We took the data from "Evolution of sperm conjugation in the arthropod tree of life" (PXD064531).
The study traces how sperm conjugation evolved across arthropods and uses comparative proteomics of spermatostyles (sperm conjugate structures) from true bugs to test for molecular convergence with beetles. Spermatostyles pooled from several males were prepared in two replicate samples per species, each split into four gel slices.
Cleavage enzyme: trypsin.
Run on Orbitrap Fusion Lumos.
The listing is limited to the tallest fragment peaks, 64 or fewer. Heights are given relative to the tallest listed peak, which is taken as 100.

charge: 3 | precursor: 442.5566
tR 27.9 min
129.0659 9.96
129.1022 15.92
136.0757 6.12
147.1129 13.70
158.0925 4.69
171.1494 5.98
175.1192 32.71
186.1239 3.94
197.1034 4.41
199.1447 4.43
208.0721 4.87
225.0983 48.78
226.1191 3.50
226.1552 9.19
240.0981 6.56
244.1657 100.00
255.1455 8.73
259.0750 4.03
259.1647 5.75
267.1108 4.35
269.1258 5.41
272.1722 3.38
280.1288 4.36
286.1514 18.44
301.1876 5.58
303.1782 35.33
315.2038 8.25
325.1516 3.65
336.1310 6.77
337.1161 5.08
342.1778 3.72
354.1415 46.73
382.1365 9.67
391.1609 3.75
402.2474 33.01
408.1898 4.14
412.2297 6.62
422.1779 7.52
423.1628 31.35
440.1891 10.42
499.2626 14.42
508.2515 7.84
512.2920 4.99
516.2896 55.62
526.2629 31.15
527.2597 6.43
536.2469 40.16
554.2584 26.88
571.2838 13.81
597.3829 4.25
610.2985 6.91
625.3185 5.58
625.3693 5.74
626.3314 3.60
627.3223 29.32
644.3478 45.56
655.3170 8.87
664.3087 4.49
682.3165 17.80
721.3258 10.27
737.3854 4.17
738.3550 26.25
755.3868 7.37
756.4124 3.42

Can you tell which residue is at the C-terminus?
The residue is arginine (R).

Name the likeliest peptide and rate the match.
SHESLQQNVQR (99%)

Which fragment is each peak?
158.0925 y_1-NH3
175.1192 y_1
197.1034 a_2
225.0983 b_2
267.1108 internal HE
286.1514 y_2-NH3
303.1782 y_2
336.1310 b_3-H2O
342.1778 internal QNV
354.1415 b_3
402.2474 y_3
423.1628 b_4-H2O
499.2626 y_4-NH3
516.2896 y_4
526.2629 a_5
536.2469 b_5-H2O
554.2584 b_5
627.3223 y_5-NH3
644.3478 y_5
664.3087 b_6-H2O
682.3165 b_6
755.3868 y_6-NH3

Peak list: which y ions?
y1, y2, y3, y4 and y5.